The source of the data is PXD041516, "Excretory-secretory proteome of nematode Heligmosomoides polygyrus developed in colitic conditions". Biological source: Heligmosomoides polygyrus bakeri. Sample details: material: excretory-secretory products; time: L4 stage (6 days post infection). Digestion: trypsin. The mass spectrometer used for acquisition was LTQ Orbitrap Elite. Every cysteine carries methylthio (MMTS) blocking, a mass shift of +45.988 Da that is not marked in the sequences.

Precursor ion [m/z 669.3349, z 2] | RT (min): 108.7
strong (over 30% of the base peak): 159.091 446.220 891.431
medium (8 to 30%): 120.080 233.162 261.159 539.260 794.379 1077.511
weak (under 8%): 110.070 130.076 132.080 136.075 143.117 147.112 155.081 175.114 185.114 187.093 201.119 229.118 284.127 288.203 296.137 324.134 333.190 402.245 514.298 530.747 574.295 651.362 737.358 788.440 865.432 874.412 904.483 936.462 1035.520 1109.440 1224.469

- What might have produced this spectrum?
  - FLWPGYGDNIR	0.99

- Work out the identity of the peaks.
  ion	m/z
y2 +IR	288.20
y3 +N	402.25
y5 +GD	574.30
y6 +Y	737.36
y7 +G	794.38
y8 +P	891.43
y8 2+	446.22
y9 +W	1077.51
y9 2+	539.26
b2 +FL	261.16
y8-NH3	874.41
y9-NH3 2+	530.75
a2	233.16
internal-PG	155.08
Imm-F	120.08
Imm-Y	136.08
Imm-W	159.09

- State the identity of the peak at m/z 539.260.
  The m/z 539.260 peak is y9 2+, meaning the last 9 residues (WPGYGDNIR), charge 2+.

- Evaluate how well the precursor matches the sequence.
  Using the theoretical m/z of 669.3355, one obtains an error of -0.9 ppm.

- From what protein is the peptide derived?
  Phosphoenolpyruvate carboxykinase [GTP] (A0A183FUW9), residues 519 to 529; the same sequence is also encoded elsewhere (other genes: 1).